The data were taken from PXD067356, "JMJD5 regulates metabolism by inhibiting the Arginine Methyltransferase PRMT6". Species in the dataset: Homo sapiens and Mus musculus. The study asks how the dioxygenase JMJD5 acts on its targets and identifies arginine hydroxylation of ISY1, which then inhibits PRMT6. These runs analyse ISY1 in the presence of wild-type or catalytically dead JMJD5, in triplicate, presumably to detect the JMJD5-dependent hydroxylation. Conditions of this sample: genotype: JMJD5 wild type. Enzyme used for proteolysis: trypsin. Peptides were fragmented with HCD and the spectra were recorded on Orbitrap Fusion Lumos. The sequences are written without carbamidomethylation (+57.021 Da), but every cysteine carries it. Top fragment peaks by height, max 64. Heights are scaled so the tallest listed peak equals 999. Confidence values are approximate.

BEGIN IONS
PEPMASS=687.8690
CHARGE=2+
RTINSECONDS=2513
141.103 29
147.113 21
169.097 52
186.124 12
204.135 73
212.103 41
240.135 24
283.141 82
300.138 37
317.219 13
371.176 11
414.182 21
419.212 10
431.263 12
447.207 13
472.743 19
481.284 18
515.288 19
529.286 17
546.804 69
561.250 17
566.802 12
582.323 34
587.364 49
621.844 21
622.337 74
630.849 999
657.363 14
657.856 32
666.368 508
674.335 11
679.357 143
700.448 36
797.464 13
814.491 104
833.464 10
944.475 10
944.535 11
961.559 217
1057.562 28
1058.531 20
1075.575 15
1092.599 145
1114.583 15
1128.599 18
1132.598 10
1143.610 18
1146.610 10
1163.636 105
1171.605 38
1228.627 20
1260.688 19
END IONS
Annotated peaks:
147.113 → y(1) +K
204.135 → y(2) +G
317.219 → y(3) +I
431.263 → y(4) +N
587.364 → y(5) +R
700.448 → y(6) +I
814.491 → y(7) +N
961.559 → y(8) +F
481.284 → y(8)(2+)
1092.599 → y(9) +M
546.804 → y(9)(2+)
1163.636 → y(10) +A
582.323 → y(10)(2+)
1260.688 → y(11) +P
630.849 → y(11)(2+)
212.103 → b(2) +(+43.01)-AP
283.141 → b(3) +A
414.182 → b(4) +M
561.250 → b(5) +F
944.475 → b(8) +NIR
472.743 → b(8)(2+)
1058.531 → b(9) +N
1171.605 → b(10) +I
1228.627 → b(11) +G
186.124 → y(2)-H2O
797.464 → y(7)-NH3
944.535 → y(8)-NH3
1075.575 → y(9)-NH3
1146.610 → y(10)-NH3
622.337 → y(11)-NH3(2+)
1143.610 → a(10)
679.357 → parent-NH3(2+)
141.103 → internal-PA-CO
169.097 → internal-PA
300.138 → internal-PAM
447.207 → internal-PAMF
674.335 → internal-PAMFNI
Best candidate: (+43.01)-APAMFNIRNIGK - 85%
Chemical formula: C60H99N19O16S | Calculated monoisotopic mass: 1373.7238 Da | Error: -0.2 ppm | Share of listed intensity explained: 78% | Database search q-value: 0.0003